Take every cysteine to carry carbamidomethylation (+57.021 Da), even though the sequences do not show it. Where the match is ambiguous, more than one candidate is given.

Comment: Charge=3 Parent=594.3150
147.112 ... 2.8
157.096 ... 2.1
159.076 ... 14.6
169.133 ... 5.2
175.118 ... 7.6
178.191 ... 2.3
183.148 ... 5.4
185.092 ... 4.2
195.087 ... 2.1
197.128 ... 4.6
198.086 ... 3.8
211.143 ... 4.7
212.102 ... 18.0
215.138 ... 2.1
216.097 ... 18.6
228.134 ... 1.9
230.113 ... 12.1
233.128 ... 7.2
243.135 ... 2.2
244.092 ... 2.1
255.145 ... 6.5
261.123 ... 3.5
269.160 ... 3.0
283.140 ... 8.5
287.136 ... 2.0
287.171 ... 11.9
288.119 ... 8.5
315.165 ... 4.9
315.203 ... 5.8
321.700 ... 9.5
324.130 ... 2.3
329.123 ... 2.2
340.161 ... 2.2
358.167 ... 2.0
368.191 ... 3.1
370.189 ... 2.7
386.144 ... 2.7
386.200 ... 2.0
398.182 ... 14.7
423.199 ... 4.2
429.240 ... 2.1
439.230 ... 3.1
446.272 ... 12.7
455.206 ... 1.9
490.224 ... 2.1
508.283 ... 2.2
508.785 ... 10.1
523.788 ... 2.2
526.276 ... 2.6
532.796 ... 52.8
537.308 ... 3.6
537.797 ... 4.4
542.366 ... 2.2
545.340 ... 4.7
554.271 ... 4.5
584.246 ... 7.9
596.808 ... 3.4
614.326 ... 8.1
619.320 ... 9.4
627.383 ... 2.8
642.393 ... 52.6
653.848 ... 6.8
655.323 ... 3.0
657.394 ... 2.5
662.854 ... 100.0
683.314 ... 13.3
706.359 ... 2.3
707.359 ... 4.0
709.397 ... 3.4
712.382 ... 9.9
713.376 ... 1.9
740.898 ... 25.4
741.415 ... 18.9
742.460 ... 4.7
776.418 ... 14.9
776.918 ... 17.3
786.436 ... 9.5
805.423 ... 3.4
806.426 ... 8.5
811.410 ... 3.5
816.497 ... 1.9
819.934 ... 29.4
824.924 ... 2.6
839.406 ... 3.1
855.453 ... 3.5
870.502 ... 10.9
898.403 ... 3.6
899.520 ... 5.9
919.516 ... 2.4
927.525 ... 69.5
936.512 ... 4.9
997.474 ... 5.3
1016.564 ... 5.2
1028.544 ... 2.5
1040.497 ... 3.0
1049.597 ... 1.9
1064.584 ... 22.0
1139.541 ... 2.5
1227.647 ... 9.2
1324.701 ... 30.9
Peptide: AASAGVPYHGEVPVSLAR
Posterior probability: 0.99
Molecular formula: C79H125N23O24 | Calculated monoisotopic mass: 1779.9268 Da | Share of listed intensity explained: 74% | Protein match: Spectrin beta chain, non-erythrocytic 2 (SPTBN2, O15020) | Location: 2263-2280 | Measured neutral mass: 1779.923 Da | Stretches of unproven order: E11-V12, S15-A17
Identified fragments: 662.854 is y12++, 927.525 is y9, 532.796 is y10++, 642.393 is y6, 1324.701 is y12, 819.934 is y16++, 740.898 is y14++, 1064.584 is y10, 216.097 is int. SAG, 212.102 is b3-H2O, 776.918 is y15++ iso1, 776.418 is y15++, 398.182 is int. PYH, 159.076 is int. AS, 683.314 is int. PYHGEV, 446.272 is y4, 230.113 is b3, 870.502 is y8, 712.382 is y13++, 321.700 is y6++, 1227.647 is y11, 283.140 is b4-H2O, 614.326 is y11++, 584.246 is int. PYHGE, 175.118 is y1, 233.128 is int. PY-CO, 653.848 is y12-H2O++, 169.133 is int. VP-CO, 315.165 is int. SAGV, 545.340 is y5, 197.128 is int. VP, 423.199 is int. HGEV, 198.086 is int. SAG-H2O, 261.123 is int. PY, 855.453 is y17++, 439.230 is b6-H2O, 1139.541 is b12, 324.130 is int. HGE, 523.788 is y10-H2O++, 340.161 is b5-H2O, 157.096 is int. GV, 195.087 is int. HG, 287.136 is int. ASAG, 455.206 is int. PYHG, 228.134 is int. AGV

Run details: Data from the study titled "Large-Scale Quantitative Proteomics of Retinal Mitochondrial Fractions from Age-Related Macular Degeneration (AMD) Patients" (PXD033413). Species sampled: Homo sapiens. Sample conditions: material: retinal pigment epithelium, organelle-enriched fraction; clinical group: no AMD (Minnesota Grading System stage 1). Cleaved with trypsin. Source instrument: Orbitrap Fusion Lumos.